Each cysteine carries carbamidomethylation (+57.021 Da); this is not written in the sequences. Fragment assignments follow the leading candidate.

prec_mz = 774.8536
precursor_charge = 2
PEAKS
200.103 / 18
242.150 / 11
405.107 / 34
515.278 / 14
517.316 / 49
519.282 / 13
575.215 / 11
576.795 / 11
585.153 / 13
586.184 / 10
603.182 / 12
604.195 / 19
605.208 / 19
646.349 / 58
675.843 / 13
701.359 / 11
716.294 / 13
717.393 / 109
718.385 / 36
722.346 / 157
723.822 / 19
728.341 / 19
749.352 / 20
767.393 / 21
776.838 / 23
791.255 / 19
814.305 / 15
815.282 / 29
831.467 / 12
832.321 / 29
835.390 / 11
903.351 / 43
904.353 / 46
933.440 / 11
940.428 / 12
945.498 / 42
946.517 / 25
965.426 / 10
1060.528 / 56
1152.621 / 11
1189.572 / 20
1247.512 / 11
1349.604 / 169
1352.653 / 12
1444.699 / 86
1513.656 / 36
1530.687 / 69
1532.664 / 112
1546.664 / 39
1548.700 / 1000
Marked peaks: {"b2": 200.103, "internal CED": 405.107, "y3": 517.316, "b5-H2O": 586.184, "b5": 604.195, "y4": 646.349, "y5": 717.393, "b7-H2O": 814.305, "b7-NH3": 815.282, "b7": 832.321, "b8": 903.351, "b8 13C": 904.353, "y7": 945.498, "y8": 1060.528, "y9": 1189.572, "y10": 1349.604, "precursor": 1548.700}
Proposed peptide: AQCEDDLAEK(+86.04)QR (high)
Modifications: hydroxyisobutyrylation on K10
Calculated monoisotopic mass: 1547.6886 Da
Error: +2.6 ppm
Explained intensity: 66%
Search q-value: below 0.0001
Protein match: Aspartyl/asparaginyl beta-hydroxylase (Asph, Q8BSY0)
Position in protein: 365-376
Protein's organism: Mus musculus
Measured neutral mass: 1547.693 Da
Residues the ladder does not order: A1-Q2, D6-L7, K10-R12

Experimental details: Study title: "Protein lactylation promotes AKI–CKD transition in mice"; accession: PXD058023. Organism: Mus musculus. Recorded for this sample: material: kidney. Peptides were generated by digestion with trypsin. Instrument for these spectra: timsTOF Pro. The software merged each recognised isotope cluster into one peak at charge 1.